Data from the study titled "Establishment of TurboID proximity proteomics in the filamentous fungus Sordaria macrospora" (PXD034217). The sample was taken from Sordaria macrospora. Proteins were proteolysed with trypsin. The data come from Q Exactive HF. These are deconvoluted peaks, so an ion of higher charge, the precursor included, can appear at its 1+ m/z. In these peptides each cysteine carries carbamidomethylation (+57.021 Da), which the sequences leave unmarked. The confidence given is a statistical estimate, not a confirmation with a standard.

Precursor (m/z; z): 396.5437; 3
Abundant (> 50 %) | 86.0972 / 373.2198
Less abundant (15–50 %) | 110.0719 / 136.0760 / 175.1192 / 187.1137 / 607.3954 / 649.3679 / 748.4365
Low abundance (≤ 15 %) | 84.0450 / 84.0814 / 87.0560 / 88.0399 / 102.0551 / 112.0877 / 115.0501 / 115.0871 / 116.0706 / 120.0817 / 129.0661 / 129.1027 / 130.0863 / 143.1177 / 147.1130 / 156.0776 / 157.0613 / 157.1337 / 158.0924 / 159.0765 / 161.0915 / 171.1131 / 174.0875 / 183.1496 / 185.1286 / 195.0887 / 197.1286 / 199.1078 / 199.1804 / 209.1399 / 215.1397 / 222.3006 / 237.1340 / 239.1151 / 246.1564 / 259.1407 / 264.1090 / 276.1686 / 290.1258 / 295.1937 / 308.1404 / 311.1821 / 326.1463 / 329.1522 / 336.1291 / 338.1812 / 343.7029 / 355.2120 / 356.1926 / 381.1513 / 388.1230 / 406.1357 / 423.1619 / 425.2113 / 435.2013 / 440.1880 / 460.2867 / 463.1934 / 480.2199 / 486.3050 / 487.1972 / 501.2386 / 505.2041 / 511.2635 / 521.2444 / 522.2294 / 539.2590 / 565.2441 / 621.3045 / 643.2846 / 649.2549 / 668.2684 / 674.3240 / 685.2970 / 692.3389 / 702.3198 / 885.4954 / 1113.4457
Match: NSTHVYIPTR, confident, 99%
Mods: none; Theoretical neutral mass: 1186.6095 Da; Precursor error: -0.2 ppm; Explained intensity: 66%; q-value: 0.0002; Source protein: 1,4-alpha-glucan-branching enzyme (SMACR_04163, A0A8S8ZS78); Location: 684-693; Organism: Sordaria macrospora; Neutral mass: 1186.609 Da
Assigned peaks:
mz,ion
86.0972,immonium L/I
87.0560,a1
110.0719,immonium H
112.0877,immonium R-NH3
136.0760,immonium Y
158.0924,y1-NH3
171.1131,internal PT-CO
174.0875,a2
175.1192,y1
187.1137,y3++
199.1078,internal PT
209.1399,internal HV-CO
237.1340,internal HV
239.1151,internal TH
259.1407,y2-NH3
276.1686,y2
326.1463,internal STH
338.1812,internal THV
355.2120,y3-H2O
356.1926,y3-NH3
373.2198,y3
423.1619,b4-NH3
440.1880,b4
486.3050,y4
511.2635,a5
521.2444,b5-H2O
522.2294,b5-NH3
539.2590,b5
649.3679,y5
674.3240,a6
685.2970,b6-NH3
702.3198,b6
748.4365,y6
885.4954,y7